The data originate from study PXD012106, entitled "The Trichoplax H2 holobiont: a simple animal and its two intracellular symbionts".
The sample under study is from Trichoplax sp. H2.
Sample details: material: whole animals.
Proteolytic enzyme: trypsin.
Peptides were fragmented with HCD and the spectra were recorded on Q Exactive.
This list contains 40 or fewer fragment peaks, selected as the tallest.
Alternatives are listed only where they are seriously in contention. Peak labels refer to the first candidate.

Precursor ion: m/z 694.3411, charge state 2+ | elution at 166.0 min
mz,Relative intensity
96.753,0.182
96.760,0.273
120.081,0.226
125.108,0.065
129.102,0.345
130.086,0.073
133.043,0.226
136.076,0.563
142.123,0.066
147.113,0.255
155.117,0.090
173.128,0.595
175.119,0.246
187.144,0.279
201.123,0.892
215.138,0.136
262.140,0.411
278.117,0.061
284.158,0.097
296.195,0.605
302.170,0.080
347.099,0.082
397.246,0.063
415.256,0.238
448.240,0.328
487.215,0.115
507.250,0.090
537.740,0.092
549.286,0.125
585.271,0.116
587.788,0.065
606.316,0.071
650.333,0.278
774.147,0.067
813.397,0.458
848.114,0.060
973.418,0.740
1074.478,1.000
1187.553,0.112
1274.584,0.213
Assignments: 147.11 [y1 +K], 262.14 [y2 +D], 448.24 [y4 +SV], 549.29 [y5 +T], 650.33 [y6 +T], 813.40 [y7 +Y], 973.42 [y8 +C[Carbamidomethyl]], 487.22 [y8^2], 1074.48 [y9 +T], 537.74 [y9^2], 1187.55 [y10 +L], 1274.58 [y11 +S], 201.12 [b2 +LS], 415.26 [b4 +LT], 129.10 [y1-H2O], 130.09 [y1-NH3], 585.27 [y10-H2O^2], 296.20 [b3-H2O], 397.25 [b4-H2O], 173.13 [a2], 187.14 [internal LT-CO], 215.14 [internal LT], 284.16 [internal SLT-H2O], 302.17 [internal SLT], 133.04 [imm. C(cam)], 136.08 [imm. Y]
Proposed peptides:
1. LSLTC[Carbamidomethyl]YTTSVDK	very high, 99%
Precursor error: -1.8 ppm | Bond coverage: 10 of 11 | Neutral mass: 1386.668 Da